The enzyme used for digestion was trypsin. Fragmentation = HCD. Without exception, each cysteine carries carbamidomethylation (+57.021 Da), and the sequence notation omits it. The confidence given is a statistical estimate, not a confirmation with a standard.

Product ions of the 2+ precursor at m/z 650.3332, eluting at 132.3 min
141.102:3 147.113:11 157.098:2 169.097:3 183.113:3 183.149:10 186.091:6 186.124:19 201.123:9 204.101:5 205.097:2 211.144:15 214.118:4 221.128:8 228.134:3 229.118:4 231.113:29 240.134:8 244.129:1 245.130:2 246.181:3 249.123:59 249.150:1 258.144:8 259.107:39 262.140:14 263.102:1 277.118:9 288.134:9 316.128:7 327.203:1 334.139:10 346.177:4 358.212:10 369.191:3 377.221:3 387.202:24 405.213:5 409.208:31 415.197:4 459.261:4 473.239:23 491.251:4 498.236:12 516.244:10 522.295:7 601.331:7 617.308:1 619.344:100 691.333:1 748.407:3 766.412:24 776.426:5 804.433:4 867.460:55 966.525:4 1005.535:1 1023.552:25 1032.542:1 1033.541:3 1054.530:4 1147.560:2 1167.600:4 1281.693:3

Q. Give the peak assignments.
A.
147.113  y1
157.098  internal-GV
183.113  internal-VT-H2O
183.149  internal-PL-CO
201.123  internal-VT
205.097  internal-FG
211.144  internal-PL
240.134  internal-GVT-H2O
244.129  y2-H2O
245.130  internal-FP
249.123  a2
258.144  internal-GVT
259.107  b2-H2O
262.140  y2
263.102  internal-FD
277.118  b2
316.128  b3-H2O
334.139  b3
346.177  internal-TFP
358.212  internal-FPL
405.213  internal-FGVT
409.208  y3
415.197  b4-H2O
459.261  internal-TFPL
473.239  internal-PLFD
516.244  b5-H2O
522.295  y4
601.331  y5-H2O
619.344  y5
748.407  y6-H2O
766.412  y6
867.460  y7
966.525  y8
1005.535  y9-H2O
1023.552  y9

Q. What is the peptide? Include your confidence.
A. EFGVTFPLFDK
Conf.: 99%